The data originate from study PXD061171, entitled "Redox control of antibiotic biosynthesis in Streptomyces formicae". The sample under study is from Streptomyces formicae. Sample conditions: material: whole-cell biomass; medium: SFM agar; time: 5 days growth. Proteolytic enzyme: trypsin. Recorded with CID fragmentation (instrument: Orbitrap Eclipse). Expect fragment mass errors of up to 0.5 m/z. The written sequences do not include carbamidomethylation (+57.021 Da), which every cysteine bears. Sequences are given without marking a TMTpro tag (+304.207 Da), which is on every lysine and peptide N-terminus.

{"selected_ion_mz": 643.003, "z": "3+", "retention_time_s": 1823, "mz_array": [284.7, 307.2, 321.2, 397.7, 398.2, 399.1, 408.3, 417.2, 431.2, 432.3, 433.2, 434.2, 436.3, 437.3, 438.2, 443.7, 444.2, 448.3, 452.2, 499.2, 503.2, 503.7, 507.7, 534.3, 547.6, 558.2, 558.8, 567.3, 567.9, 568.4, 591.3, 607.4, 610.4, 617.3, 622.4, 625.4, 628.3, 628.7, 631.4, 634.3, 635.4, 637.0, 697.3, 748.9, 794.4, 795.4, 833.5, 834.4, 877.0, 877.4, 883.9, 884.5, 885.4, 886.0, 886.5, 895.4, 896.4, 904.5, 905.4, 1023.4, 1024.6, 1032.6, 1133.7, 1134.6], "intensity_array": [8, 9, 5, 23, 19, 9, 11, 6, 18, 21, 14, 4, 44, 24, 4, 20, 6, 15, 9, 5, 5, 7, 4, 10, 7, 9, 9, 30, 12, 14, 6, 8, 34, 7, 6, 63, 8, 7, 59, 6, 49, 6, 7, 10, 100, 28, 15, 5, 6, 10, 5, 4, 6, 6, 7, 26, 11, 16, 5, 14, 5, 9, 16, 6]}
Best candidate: TQTPTAQTPEHGQAR
Conf.: 99%
Next best: n/a
Matched intensity: 47% | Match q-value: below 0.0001 | Taxon: Streptomyces formicae | Measured neutral mass: 1925.987 Da | Order not fixed by the main ion series: T1-Q2, P4-T5, P9-E10, G12-A14
Peaks accounted for: 284.7 y5++; 397.7 y7++; 431.2 y4+; 448.3 y8++; 503.2 y9-H2O++; 534.3 b2+; 558.2 b8-H2O++; 567.3 b8++; 617.3 b3-H2O+; 635.4 b3+; 748.9 b11++; 794.4 y7+; 795.4 y7+ isotope; 833.5 b5+; 834.4 b5+ isotope; 877.0 b14++; 886.5 b6-H2O+; 895.4 y8+; 896.4 y8+ isotope; 904.5 b6+; 905.4 b6+ isotope; 1023.4 y9+; 1024.6 y9+ isotope; 1032.6 b7+; 1133.7 b8+; 1134.6 b8+ isotope